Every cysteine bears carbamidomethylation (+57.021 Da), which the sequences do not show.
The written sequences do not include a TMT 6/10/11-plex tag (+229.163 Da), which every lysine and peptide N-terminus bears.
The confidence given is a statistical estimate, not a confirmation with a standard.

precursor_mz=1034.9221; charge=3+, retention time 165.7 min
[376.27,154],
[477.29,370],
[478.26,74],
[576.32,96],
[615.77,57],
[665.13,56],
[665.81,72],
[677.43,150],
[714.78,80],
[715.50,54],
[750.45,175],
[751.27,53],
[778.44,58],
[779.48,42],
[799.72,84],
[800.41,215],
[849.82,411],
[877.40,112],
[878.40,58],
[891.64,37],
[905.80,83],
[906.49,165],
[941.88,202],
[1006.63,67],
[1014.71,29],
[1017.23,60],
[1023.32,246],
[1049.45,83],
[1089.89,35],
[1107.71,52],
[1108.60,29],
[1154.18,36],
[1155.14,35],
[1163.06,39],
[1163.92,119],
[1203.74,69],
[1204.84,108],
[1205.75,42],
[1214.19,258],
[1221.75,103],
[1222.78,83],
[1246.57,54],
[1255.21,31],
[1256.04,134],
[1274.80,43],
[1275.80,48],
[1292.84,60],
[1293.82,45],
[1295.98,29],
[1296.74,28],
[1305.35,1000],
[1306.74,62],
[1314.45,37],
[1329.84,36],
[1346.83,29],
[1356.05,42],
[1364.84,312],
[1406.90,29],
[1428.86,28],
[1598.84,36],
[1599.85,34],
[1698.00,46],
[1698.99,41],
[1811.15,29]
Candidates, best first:
- LTCTTAPGAAGVVAVVLANTDLTTVTK (99%)
Elemental formula: C130[13C]8H238N32[15N]2O43S | Error: +1.1 ppm | Cleavages seen: 14 of 26 | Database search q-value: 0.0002 | From protein: Phospholipase D (PAPYR_1545, A0ABQ8URV9) | Neutral mass: 3101.744 Da | Residues whose order the peaks leave open: L1-A6, P7-V13, T24-V25
Annotated peaks:
[376.27,154] (y1),
[477.29,370] (y2),
[478.26,74] (y2+i),
[576.32,96] (y3 or a3),
[615.77,57] (?),
[665.13,56] (?),
[665.81,72] (?),
[677.43,150] (y4),
[714.78,80] (b13²⁺),
[715.50,54] (?),
[750.45,175] (b14²⁺),
[751.27,53] (?),
[778.44,58] (y5),
[779.48,42] (?),
[799.72,84] (?),
[800.41,215] (b15²⁺),
[849.82,411] (b16²⁺),
[877.40,112] (b6),
[878.40,58] (b6+i),
[891.64,37] (y6),
[905.80,83] (?),
[906.49,165] (b17²⁺),
[941.88,202] (b18²⁺),
[1006.63,67] (y7),
[1014.71,29] (?),
[1017.23,60] (?),
[1023.32,246] (?),
[1049.45,83] (b20²⁺),
[1089.89,35] (?),
[1107.71,52] (y8),
[1108.60,29] (y8+i),
[1154.18,36] (b22-H2O²⁺),
[1155.14,35] (?),
[1163.06,39] (b22²⁺),
[1163.92,119] (?),
[1203.74,69] (y9-H2O),
[1204.84,108] (b23-H2O²⁺),
[1205.75,42] (?),
[1214.19,258] (?),
[1221.75,103] (y9),
[1222.78,83] (y9+i),
[1246.57,54] (?),
[1255.21,31] (b24-H2O²⁺),
[1256.04,134] (?),
[1274.80,43] (y10-H2O),
[1275.80,48] (?),
[1292.84,60] (y10),
[1293.82,45] (y10+i),
[1295.98,29] (?),
[1296.74,28] (?),
[1305.35,1000] (?),
[1306.74,62] (?),
[1314.45,37] (?),
[1329.84,36] (?),
[1346.83,29] (?),
[1356.05,42] (?),
[1364.84,312] (?),
[1406.90,29] (?),
[1428.86,28] (b13),
[1598.84,36] (b15),
[1599.85,34] (b15+i),
[1698.00,46] (b16),
[1698.99,41] (b16+i),
[1811.15,29] (b17)

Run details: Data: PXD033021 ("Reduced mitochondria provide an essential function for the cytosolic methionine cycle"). Source organism: Paratrimastix pyriformis. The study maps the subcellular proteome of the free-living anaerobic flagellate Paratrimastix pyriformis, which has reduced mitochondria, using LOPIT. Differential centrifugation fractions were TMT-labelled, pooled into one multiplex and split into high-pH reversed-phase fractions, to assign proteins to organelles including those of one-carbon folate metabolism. The sample: material: cells; tmt channels: differential centrifugation subcellular fractions (LOPIT). Protease: trypsin. Mass spectrometer Orbitrap Fusion, fragmentation CID. Expect fragment mass errors of up to 0.5 m/z.